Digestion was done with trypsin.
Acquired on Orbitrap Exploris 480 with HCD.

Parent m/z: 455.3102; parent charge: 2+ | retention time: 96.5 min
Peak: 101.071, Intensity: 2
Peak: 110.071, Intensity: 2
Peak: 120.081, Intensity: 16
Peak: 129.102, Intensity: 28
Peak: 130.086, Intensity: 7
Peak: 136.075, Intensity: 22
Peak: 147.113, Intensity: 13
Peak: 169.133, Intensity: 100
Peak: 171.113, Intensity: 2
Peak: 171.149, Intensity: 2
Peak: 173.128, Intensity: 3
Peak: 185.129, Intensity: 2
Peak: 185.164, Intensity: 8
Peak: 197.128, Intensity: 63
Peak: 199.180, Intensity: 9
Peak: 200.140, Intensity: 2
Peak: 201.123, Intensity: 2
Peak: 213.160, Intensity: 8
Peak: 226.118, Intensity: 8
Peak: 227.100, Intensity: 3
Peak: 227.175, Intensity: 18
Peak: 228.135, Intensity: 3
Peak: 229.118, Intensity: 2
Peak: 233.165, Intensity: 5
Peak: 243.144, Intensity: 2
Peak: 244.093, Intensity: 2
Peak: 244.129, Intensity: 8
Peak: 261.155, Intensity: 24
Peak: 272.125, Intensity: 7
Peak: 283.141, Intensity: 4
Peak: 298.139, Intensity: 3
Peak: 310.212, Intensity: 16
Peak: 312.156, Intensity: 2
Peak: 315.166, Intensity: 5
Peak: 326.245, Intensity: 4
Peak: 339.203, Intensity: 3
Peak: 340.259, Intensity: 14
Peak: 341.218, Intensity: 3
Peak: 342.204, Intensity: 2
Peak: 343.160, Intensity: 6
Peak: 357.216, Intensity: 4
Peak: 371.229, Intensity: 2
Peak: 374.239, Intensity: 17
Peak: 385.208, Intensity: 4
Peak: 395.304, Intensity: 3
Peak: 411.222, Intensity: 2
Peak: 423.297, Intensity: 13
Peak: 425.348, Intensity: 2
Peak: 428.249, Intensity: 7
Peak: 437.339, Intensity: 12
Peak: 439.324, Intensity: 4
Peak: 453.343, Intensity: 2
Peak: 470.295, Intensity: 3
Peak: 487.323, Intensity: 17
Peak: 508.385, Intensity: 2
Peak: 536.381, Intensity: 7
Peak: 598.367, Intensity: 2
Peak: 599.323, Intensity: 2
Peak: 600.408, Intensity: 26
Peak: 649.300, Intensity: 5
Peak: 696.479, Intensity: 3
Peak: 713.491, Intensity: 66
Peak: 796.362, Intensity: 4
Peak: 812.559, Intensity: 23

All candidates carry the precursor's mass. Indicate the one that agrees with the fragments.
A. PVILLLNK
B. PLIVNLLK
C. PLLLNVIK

A, PVILLLNK. Matched b and y fragment ions: 11 for A, 4 for B and 2 for C.

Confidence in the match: 98%
Fragment ions:
- y1, 147.113
- y2, 261.155
- y3, 374.239
- y4, 487.323
- y5, 600.408
- y6, 713.491
- y7, 812.559
- b2, 197.128
- b3, 310.212
- b4, 423.297
- b5, 536.381
- y1-H2O, 129.102
- y1-NH3, 130.086
- y2-H2O, 243.144
- y2-NH3, 244.129
- y3-NH3, 357.216
- y4-NH3, 470.295
- a2, 169.133
- a4, 395.304
- a5, 508.385
- int VI-CO, 185.164
- int IL-CO, 199.180
- int LN-CO, 200.140
- int VI, 213.160
- int IL, 227.175
- int LN, 228.135
- int VIL, 326.245
- int ILL, 340.259
- int LLN, 341.218
- int VILL, 439.324
- int ILLL, 453.343